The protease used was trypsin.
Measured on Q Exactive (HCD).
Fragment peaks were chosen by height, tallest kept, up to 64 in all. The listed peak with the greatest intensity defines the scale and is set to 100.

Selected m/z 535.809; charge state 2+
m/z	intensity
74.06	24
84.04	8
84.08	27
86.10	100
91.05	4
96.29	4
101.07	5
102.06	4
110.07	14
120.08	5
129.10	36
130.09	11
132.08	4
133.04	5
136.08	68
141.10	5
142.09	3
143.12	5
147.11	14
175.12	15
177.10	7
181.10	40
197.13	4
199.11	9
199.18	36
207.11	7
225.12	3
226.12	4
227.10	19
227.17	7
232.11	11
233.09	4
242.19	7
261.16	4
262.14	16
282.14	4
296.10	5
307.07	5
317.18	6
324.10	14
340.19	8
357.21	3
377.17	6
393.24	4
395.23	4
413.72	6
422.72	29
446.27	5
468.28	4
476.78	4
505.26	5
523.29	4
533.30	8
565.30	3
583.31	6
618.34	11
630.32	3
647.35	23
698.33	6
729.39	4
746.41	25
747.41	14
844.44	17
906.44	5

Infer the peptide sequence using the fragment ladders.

The 2+ precursor at m/z 535.809 corresponds to a neutral mass of 1069.603 Da.

y series read C-terminus first; origin at water plus a proton (19.018):
y1 147.11: +128.09 = K
y2 262.14: +115.03 = D
y3 377.17: +115.03 = D
y4 505.26: +128.09 = K
y5 618.34: +113.08 = L/I
y7 844.44: +226.10 = a gap that may be E + P (this step gives no order)
Whole peptide (MH+) minus the last y ion: 226.17 = a mass that would fit L/I + L/I

Reading, N- to C-terminus: (226.17 Da)(226.10 Da)LKDDK (unresolved stretches are given as masses). L stands for leucine or isoleucine, which have the same mass.

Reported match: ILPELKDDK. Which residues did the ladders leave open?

226.17: IL, 226.168 by calculation
226.10: PE, 226.095 by calculation
Whole peptide: calculated 1069.602 Da, measured 1069.603.

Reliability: 0.99
Interpreted peaks: 84.04 Imm-E-H2O | 84.08 Imm-K-NH3 | 86.10 Imm-L/I | 102.06 Imm-E | 129.10 y1-H2O | 130.09 y1-NH3 | 147.11 y1 | 199.18 a2 | 227.17 b2 | 262.14 y2 | 340.19 internal LPE | 357.21 internal LKD | 377.17 y3 | 413.72 y7-H2O++ | 422.72 y7++ | 468.28 internal PELK | 505.26 y4 | 583.31 internal PELKD | 618.34 y5 | 698.33 internal PELKDD | 844.44 y7